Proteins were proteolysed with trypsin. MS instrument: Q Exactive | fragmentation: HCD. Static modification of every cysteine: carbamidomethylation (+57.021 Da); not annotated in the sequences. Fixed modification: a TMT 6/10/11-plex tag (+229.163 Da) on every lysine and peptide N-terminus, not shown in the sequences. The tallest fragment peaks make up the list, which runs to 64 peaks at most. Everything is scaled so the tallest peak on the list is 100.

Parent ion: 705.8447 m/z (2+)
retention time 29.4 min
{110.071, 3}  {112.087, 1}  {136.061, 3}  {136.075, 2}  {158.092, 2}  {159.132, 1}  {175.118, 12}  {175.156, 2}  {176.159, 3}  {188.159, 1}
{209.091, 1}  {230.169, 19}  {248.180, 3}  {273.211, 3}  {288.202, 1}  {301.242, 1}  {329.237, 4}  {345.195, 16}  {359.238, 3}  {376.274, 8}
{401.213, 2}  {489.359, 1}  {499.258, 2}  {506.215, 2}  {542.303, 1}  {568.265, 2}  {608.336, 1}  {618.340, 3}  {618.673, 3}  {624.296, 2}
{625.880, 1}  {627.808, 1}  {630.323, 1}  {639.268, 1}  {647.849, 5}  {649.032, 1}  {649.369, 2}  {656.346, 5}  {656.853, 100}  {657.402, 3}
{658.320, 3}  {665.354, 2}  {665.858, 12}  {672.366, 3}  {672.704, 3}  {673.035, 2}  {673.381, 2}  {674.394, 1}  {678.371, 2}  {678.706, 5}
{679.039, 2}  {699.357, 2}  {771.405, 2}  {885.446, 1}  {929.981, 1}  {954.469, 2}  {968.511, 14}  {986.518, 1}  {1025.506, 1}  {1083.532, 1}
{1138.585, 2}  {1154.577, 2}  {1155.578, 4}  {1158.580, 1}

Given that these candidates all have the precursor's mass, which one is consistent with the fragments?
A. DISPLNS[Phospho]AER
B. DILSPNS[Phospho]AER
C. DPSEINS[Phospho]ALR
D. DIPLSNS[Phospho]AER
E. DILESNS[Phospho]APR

C (DPSEINS[Phospho]ALR). b and y ions matched in the spectrum: 2 for A, 2 for B, 7 for C, 2 for D and 2 for E.

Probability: 99%
Peak identities: imm(R-NH3) at 112.087, y1-NH3 at 158.092, y1 at 175.118, whole tag at 230.169, y2 at 288.202, b1 at 345.195, y3 at 359.238, y5-H3PO4 at 542.303, a4 at 630.323, precursor-H3PO4 2+ at 656.853, b4 at 658.320, b5 at 771.405, b6 at 885.446, b7-H3PO4 at 954.469, y9-H3PO4 at 968.511, b8-H3PO4 at 1025.506, b9-H3PO4 at 1138.585